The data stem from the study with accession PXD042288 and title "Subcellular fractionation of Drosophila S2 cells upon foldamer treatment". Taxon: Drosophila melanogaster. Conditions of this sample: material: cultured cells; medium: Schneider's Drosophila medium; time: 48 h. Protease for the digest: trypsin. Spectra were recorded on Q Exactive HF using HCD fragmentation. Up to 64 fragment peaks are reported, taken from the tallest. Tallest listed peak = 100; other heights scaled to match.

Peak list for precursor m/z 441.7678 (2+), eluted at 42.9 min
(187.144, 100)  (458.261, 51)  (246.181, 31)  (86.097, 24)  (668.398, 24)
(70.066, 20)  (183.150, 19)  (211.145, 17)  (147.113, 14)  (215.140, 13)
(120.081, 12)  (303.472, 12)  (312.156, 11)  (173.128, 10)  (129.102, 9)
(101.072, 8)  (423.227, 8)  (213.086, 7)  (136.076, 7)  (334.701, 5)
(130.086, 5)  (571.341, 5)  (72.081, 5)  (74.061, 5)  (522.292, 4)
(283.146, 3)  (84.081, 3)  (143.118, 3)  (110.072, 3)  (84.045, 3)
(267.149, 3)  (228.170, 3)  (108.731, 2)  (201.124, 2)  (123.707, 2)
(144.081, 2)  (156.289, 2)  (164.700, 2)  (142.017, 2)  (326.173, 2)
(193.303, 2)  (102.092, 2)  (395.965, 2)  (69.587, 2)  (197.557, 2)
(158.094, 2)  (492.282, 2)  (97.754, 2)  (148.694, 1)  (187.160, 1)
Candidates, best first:
#1 TLPLPDVK (prob. 99%)
Bond coverage: 5 of 7; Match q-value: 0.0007; Order taken from the database: T1-L2, P5-D6
What each peak is: 70.066 [Imm-P]; 72.081 [Imm-V]; 74.061 [a1]; 84.081 [Imm-K-NH3]; 86.097 [Imm-L/I]; 129.102 [y1-H2O]; 130.086 [y1-NH3]; 147.113 [y1]; 183.150 [internal LP-CO]; 187.144 [a2]; 211.145 [internal LP]; 213.086 [internal PD]; 215.140 [b2]; 228.170 [y2-H2O]; 246.181 [y2]; 312.156 [internal PDV]; 326.173 [internal LPD]; 334.701 [y6(2+)]; 423.227 [internal PLPD]; 458.261 [y4]; 522.292 [internal PLPDV]; 571.341 [y5]; 668.398 [y6]